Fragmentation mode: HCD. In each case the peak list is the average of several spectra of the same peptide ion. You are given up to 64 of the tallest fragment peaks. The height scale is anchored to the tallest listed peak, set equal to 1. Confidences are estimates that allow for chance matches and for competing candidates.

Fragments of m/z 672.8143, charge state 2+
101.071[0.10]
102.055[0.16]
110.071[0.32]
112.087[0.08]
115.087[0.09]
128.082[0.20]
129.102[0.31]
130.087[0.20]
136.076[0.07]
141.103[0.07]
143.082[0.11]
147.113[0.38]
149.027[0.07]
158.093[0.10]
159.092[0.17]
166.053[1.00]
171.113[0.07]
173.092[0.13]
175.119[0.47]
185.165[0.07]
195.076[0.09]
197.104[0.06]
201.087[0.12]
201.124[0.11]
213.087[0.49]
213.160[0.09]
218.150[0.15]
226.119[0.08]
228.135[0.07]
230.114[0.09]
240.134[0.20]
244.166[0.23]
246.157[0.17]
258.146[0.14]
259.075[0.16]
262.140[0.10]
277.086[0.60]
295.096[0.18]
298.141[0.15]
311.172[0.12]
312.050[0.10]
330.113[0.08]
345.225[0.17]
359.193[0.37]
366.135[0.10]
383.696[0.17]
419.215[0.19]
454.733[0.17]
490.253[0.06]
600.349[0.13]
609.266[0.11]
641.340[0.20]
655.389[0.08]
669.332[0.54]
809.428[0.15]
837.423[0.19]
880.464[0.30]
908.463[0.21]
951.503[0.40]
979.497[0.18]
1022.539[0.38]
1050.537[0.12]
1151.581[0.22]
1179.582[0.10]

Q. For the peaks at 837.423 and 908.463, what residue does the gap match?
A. The gap equals 71.040 and corresponds to alanine (A), which has a residue mass of 71.037.

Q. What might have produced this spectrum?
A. GRAPTGEPAAAAEM(+15.99) (confidence 99%)

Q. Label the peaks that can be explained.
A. 102.055: E immonium | 112.087: R-NH3 immonium | 166.053: y1 | 197.104: b2-NH3 | 240.134: PAA internal | 277.086: y2-H2O | 295.096: y2 | 298.141: EPA internal | 311.172: PAAA internal | 366.135: y3 | 383.696: b8 2+ | 419.215: b9 2+ | 454.733: b10 2+ | 490.253: b11 2+ | 641.340: a7 | 669.332: b7 | 809.428: a9 | 837.423: b9 | 880.464: a10 | 908.463: b10 | 951.503: a11 | 979.497: b11 | 1022.539: a12 | 1050.537: b12 | 1151.581: a13 | 1179.582: b13